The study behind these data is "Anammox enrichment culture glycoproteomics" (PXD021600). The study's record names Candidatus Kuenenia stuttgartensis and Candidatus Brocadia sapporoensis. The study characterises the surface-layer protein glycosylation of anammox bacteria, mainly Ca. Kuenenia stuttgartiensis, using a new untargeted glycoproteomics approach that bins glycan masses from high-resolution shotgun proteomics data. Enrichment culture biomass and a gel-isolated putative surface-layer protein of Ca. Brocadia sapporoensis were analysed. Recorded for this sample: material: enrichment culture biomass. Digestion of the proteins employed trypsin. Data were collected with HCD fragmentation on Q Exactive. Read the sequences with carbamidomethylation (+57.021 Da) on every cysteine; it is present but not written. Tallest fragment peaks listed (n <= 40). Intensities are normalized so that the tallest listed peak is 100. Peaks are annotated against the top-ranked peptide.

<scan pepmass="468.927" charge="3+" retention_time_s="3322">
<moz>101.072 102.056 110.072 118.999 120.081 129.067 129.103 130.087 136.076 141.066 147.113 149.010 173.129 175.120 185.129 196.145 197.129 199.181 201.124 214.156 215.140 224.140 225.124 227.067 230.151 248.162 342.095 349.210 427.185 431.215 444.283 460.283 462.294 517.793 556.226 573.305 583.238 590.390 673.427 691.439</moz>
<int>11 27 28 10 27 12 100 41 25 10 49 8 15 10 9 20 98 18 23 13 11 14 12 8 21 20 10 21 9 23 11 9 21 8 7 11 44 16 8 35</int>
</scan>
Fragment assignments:
* 147.11 = y1 +K
* 248.16 = y2 +T
* 349.21 = y3 +T
* 462.29 = y4 +L
* 590.39 = y5 +K
* 691.44 = y6 +T
* 460.28 = y8^2+ +DI
* 517.79 = y9^2+ +D
* 129.10 = y1-H2O
* 130.09 = y1-NH3
* 230.15 = y2-H2O
* 444.28 = y4-H2O
* 673.43 = y6-H2O
* 573.31 = y10-H2O^2+
* 224.14 = b2-H2O
* 225.12 = b2-NH3
* 583.24 = b5-H2O
* 101.07 = a1
* 214.16 = a2
* 197.13 = int. IT-H2O
* 215.14 = int. IT
* 102.06 = Imm-E
Shortlist:
* QLEDDITKLTTK (very strong)
Elemental formula: C60H105N15O23; Monoisotopic mass: 1403.7508 Da; Cleavages seen: 8 of 11; Order not fixed by the main ion series: Q1-E3, D5-I6